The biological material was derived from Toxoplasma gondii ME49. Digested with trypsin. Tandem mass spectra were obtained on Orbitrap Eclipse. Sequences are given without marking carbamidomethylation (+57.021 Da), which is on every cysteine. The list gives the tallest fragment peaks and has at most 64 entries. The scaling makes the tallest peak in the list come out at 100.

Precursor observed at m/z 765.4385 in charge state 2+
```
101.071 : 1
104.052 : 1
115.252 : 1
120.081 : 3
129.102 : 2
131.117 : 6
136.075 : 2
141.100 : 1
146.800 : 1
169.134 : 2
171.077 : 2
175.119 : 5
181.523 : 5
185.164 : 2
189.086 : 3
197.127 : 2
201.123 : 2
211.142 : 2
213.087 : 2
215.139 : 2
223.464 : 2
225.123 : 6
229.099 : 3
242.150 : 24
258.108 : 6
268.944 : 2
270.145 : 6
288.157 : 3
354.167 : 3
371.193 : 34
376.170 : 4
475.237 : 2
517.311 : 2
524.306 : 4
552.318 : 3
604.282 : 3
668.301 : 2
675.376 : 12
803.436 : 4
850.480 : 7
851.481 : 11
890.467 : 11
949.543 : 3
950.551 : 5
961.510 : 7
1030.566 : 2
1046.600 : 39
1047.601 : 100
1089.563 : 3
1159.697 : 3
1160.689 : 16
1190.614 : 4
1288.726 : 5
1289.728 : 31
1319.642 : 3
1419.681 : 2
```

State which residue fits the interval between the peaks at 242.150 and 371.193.
Spacing 129.043 -> glutamate (E), residue mass 129.043.

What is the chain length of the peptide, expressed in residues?
Residues: 13.

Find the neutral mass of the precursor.
The calculation (m/z − 1.00728) × 2 returns 1528.862 Da.

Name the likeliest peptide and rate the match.
IQELPVGQLTYLR
Reliability: 99%

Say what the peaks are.
101.071 -> Q immonium, 136.075 -> Y immonium, 175.119 -> y1, 225.123 -> b2-NH3, 242.150 -> b2, 354.167 -> b3-NH3, 371.193 -> b3, 552.318 -> y4, 850.480 -> y7, 949.543 -> y8, 1046.600 -> y9, 1159.697 -> y10, 1288.726 -> y11